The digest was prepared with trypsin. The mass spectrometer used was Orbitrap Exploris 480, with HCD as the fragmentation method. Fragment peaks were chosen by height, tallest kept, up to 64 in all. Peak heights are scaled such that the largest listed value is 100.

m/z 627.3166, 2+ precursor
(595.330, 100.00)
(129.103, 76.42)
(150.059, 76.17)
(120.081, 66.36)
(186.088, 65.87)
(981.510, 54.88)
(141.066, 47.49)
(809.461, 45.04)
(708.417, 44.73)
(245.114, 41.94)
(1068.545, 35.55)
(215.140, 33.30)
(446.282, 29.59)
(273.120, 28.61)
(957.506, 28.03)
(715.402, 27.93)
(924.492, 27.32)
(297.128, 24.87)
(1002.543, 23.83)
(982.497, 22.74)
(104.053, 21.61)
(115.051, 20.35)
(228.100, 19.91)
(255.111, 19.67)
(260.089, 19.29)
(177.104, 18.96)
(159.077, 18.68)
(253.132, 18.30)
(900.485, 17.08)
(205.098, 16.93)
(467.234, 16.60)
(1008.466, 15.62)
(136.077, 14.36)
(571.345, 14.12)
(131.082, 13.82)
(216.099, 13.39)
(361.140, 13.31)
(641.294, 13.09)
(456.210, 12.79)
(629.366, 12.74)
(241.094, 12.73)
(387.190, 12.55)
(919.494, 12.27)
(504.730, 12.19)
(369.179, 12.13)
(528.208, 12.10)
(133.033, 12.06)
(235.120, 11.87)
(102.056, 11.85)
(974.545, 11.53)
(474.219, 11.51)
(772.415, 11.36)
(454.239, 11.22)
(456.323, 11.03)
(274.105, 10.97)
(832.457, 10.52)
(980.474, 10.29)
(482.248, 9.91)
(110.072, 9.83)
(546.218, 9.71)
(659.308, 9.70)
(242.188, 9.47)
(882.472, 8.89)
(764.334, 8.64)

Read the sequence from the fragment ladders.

With m/z 627.3166 and charge 2+, the precursor has a neutral mass of 1252.619 Da.

In the y series, reading runs from the C-terminus and begins at water plus a proton (19.018):
y1 150.059: +131.041 = M
y2 297.128: +147.069 = F
y4 467.234: +170.106 = possibly A + V, or G + L/I
y5 595.330: +128.096 = K
y6 708.417: +113.087 = L/I
y7 809.461: +101.044 = T
y8 924.492: +115.031 = D
y9 981.510: +57.018 = G
y10 1068.545: +87.035 = S
Delta (MH+ - last y): 185.08 = possibly A + N, or G + Q

The b ions, taken from the N-terminus, build up from a proton (1.007):
b? 115.051: +114.044 = tentatively N, or G + G
b? 186.088: +71.037 = A
b? 273.120: +87.032 = S
b? 546.218: +273.098 = possibly S + W
b? 659.308: +113.090 = L/I
b? 900.485: +241.177 = possibly K + L/I
b? 957.506: +57.021 = G
How far from the last b ion to MH+ minus water? 278.11 = possibly D + Y, or F + M

Between the cleavages of b 900.485 and y 467.234, by the precursor mass: 113.09 = L/I

Sequence with mass gaps: {114.044}ASGDTLKLGFM. Mass does not tell L from I, so L stands for either.

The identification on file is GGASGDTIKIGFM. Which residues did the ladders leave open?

GG accounts for the 114.044 gap (calc. 114.043).
Whole peptide: calculated 1252.612 Da, measured 1252.619.

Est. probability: 0.99
Identified fragments:
y5	595.33
y1	150.06
imm F	120.08
b3	186.09
y9	981.51
internal AS-18	141.07
y7	809.46
y6	708.42
y10	1068.55
internal TI	215.14
internal KIGF	446.28
b4	273.12
b11	957.51
y8	924.49
y2	297.13
imm M	104.05
b2	115.05
b4-18	255.11
internal SGD	260.09
internal GF-28	177.10
internal AS	159.08
b10	900.49
internal GF	205.10
y4	467.23
internal AS-28	131.08
internal GAS	216.10
internal SGDT	361.14
b8-18	641.29
internal GDTI	387.19
b7-18	528.21
y8-17^2+	454.24
internal TIKI	456.32
internal GDT	274.11
b7	546.22
b8	659.31
internal IK	242.19
b10-18	882.47